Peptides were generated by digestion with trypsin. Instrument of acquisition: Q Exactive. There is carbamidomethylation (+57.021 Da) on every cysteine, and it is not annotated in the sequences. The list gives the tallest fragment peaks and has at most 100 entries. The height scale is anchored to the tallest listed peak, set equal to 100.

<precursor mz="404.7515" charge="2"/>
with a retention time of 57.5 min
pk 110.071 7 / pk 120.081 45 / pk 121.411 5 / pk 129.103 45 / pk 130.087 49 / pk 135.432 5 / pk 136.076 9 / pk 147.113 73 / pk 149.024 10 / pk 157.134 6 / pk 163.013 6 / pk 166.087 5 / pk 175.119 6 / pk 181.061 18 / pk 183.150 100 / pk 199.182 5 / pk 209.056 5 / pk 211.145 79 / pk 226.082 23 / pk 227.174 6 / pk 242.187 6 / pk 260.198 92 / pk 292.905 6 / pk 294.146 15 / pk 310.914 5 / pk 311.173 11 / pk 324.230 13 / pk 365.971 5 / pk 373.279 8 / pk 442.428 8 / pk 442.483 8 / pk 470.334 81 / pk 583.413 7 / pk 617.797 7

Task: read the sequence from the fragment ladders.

Since the precursor at m/z 404.7515 has charge 2+, its neutral mass is 807.488 Da.

y ions: C-terminus first, starting mass water plus a proton (19.018):
y1 147.113: +128.095 = K
y2 260.198: +113.085 = L/I
y3 373.279: +113.081 = L/I
y4 470.334: +97.055 = P
y5 583.413: +113.079 = L/I
Spacing between the final y ion and MH+: 225.08 = a stretch of undetermined residues

Sequence with mass gaps: <gap 225.08>LPLLK. Any L could be I.

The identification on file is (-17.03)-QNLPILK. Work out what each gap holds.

225.08 Da is (-17.03)-QN, whose residues add up to 225.075.
Peptide mass: 807.485 Da (calculated).

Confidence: secure, 99%
Peak identities:
- 129.103: y1-18
- 130.087: y1-17
- 147.113: y1
- 183.150: int. LP-28
- 199.182: int. IL-28
- 209.056: b2-17
- 211.145: int. LP
- 226.082: b2
- 227.174: int. IL
- 242.187: y2-18
- 260.198: y2
- 311.173: a3
- 324.230: int. LPI
- 373.279: y3
- 470.334: y4
- 583.413: y5